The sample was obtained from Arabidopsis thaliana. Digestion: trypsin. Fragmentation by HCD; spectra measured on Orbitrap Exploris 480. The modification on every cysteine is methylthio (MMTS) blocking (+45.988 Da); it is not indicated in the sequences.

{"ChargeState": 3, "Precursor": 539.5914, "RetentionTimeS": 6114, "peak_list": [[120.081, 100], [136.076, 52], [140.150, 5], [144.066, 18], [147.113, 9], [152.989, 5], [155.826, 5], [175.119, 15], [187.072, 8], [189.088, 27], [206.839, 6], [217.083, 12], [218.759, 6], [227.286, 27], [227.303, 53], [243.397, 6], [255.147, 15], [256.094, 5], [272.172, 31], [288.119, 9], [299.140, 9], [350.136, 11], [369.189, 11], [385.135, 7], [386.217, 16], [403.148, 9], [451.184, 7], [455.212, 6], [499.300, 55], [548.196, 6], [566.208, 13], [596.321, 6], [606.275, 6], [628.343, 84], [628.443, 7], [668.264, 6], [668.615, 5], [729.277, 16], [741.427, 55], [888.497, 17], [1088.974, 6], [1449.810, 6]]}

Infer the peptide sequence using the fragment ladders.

The 3+ precursor ion, m/z 539.5914, has neutral mass 1615.752 Da.

y ladder (C-terminus first), start = water + proton (19.018):
y1 175.119: +156.101 = R
y2 272.172: +97.053 = P
y3 386.217: +114.045 = N
y4 499.300: +113.083 = L/I
y5 628.343: +129.043 = E
y6 741.427: +113.084 = L/I
y7 888.497: +147.070 = F
Subtract the last y ion from the whole peptide (MH+): 728.26 = a gap, not read here

The b series is read from the N-terminus and starts from a proton (1.007):
b2 217.083: +216.076 = a gap that may be D + T, or E + S (this step gives no order)
b? 403.148: +186.065 = a gap that may be W, or A + D, or E + G (this step gives no order)
b? 566.208: +163.060 = Y
b? 729.277: +163.069 = Y

That gives {216.076}{186.065}YYFLELNPR; these steps do not settle the rest. Any L could be I.

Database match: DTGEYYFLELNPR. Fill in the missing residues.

Gap 216.076 -> DT (216.075)
Gap 186.065 -> GE (186.064)
The whole peptide comes to 1615.752 Da, against 1615.752 measured.

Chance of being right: 99%
Peak labels: imm. F (120.08), imm. Y (136.08), y1 (175.12), int(GE) (187.07), a2 (189.09), b2 (217.08), y2-NH3 (255.15), b3-H2O (256.09), y2 (272.17), int(TGE) (288.12), int(GEY) (350.14), y3-NH3 (369.19), b4-H2O (385.14), y3 (386.22), b4 (403.15), int(TGEY) (451.18), y4 (499.30), b5-H2O (548.20), b5 (566.21), y5 (628.34), b6 (729.28), y6 (741.43), y7 (888.50)